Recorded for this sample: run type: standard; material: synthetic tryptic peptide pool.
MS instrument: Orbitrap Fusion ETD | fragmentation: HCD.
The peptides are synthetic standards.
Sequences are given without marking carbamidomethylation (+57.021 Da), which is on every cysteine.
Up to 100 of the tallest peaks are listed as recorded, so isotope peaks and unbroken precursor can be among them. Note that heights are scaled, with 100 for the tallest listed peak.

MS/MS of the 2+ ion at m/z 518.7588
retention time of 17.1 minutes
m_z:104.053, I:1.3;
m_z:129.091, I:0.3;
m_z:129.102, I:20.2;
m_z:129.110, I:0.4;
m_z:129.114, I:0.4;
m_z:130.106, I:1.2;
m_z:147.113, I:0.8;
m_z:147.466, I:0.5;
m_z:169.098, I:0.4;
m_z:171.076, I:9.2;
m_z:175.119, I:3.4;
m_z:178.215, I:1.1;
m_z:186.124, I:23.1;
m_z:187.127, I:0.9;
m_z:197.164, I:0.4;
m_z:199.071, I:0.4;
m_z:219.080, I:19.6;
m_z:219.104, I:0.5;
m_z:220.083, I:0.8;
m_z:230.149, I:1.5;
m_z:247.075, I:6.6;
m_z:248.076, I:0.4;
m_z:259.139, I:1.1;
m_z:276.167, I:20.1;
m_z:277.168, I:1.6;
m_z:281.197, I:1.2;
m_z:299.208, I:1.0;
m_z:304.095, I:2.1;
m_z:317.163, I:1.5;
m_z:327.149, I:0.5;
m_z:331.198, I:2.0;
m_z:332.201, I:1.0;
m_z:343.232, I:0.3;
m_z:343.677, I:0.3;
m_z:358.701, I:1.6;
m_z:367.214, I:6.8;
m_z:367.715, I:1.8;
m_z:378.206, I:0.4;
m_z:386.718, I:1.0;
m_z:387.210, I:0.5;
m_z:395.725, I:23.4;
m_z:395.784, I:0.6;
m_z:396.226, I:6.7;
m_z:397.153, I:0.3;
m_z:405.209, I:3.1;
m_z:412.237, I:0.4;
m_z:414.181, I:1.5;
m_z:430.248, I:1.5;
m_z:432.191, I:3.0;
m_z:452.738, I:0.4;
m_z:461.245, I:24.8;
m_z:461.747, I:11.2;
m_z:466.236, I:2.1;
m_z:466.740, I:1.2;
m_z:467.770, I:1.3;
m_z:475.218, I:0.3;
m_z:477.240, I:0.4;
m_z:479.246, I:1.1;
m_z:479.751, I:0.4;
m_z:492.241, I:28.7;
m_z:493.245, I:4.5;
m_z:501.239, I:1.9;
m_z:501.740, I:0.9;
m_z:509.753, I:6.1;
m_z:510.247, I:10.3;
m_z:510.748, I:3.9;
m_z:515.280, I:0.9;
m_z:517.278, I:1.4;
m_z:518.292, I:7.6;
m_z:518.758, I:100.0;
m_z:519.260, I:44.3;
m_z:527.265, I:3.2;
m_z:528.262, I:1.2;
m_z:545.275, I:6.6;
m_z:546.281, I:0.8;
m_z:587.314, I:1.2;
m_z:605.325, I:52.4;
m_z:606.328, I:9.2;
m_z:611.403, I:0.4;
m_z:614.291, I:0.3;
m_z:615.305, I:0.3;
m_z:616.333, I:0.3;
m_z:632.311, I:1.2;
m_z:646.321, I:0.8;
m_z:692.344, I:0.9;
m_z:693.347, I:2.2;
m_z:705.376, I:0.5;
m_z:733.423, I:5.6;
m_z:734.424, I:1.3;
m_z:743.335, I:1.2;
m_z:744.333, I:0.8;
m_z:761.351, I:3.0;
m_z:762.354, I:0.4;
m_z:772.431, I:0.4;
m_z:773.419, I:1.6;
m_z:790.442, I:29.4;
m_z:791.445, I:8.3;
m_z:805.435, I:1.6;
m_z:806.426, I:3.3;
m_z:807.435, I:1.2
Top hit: DMGKLSETR
Match probability: 0.99
Mods: none
Formula: C41H73N13O16S
Calculated monoisotopic mass: 1035.5019 Da
Share of listed intensity explained: 87%
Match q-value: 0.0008
Order taken from the database: none
Fragment assignments: precursor^2+ (518.758); y(5) (605.325); precursor^2+ M+1 (519.260); y(7) (790.442); y(4) (492.241); y(8)^2+ (461.245); y(7)^2+ (395.725); internal GK (186.124); y(2) (276.167); a(2) (219.080); y(8)^2+ M+1 (461.747); precursor-17^2+ (510.247); y(5) M+1 (606.328); y(7) M+1 (791.445); y(6)^2+ (367.214); y(7)^2+ M+1 (396.226); b(2) (247.075); b(5) (545.275); precursor-18^2+ (509.753); y(6) (733.423); y(4) M+1 (493.245); precursor-17^2+ M+1 (510.748); y(1) (175.119); b(5)-18 (527.265); y(3) (405.209); b(4) (432.191); b(7) (761.351); b(3) (304.095); y(6)^2+ M+1 (367.715); y(7)-17 (773.419); y(2) M+1 (277.168); y(6)-17^2+ (358.701); internal MGKL (430.248); b(4)-18 (414.181); internal MGK (317.163); a(5) (517.278); y(6) M+1 (734.424); imm M (104.053); b(7)-18 (743.335); b(5)-18 M+1 (528.262); b(6) (632.311); y(5)-18 (587.314); y(2)-17 (259.139); y(7)-18^2+ (386.718); internal GKL (299.208); internal GK M+1 (187.127); b(5) M+1 (546.281); a(2) M+1 (220.083); b(7)-18 M+1 (744.333); imm R (129.114); b(7) M+1 (762.354); y(7)-18 (772.431); b(2) M+1 (248.076); b(6)-18 (614.291); y(4)-17 (475.218)